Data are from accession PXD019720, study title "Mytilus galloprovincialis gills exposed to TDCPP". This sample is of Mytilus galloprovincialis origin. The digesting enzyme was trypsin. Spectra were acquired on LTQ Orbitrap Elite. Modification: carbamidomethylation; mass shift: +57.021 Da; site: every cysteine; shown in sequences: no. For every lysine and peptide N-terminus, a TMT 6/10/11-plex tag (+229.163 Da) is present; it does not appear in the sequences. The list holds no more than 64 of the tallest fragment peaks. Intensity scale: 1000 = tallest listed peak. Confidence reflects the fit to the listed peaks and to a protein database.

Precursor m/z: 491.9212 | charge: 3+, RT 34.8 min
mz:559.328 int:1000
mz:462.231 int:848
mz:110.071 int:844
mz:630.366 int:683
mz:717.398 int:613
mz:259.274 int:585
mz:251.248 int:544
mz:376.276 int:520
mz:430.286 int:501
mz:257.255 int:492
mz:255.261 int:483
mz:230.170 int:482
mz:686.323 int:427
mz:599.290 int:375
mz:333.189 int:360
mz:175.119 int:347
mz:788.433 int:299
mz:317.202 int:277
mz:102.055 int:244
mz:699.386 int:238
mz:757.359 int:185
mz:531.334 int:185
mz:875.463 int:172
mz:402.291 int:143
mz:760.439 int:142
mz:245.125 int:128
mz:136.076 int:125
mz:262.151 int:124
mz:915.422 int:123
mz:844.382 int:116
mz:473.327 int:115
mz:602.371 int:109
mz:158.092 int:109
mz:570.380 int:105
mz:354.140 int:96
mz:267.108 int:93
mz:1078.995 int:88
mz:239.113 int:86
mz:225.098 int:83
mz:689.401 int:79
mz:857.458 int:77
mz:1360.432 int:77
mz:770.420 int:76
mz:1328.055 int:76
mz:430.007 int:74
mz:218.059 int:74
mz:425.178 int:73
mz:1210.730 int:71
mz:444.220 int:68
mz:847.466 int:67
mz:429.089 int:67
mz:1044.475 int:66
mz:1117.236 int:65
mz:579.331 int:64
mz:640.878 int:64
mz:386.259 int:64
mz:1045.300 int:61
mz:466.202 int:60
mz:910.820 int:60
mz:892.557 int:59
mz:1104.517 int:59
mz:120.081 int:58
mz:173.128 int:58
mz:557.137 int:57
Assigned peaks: {"102.06": "imm. E", "110.07": "imm. H", "158.09": "y1-NH3", "175.12": "y1", "225.10": "internal SH", "230.17": "cleaved tag", "239.11": "internal HE-CO", "245.13": "y2-NH3", "262.15": "y2", "267.11": "internal HE", "317.20": "b1", "333.19": "y3", "354.14": "internal SHE", "402.29": "a2", "425.18": "internal ASHE", "430.29": "b2", "444.22": "y4-H2O", "462.23": "y4", "531.33": "a3", "559.33": "b3", "599.29": "y5", "602.37": "a4", "630.37": "b4", "686.32": "y6", "689.40": "a5", "699.39": "b5-H2O", "717.40": "b5", "757.36": "y7", "760.44": "a6", "770.42": "b6-H2O", "788.43": "b6", "847.47": "a7", "857.46": "b7-H2O", "875.46": "b7", "915.42": "y9", "1044.48": "y10"}
Assignment: SIEASASHEASR (prob. 99%)
Formula: C57[13C]4H101N18[15N]O23; Calculated mass: 1472.7422 Da; Error: -0.3 ppm; Explained intensity: 69%; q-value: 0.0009; Precursor neutral mass: 1472.742 Da; Order not fixed by the main ion series: none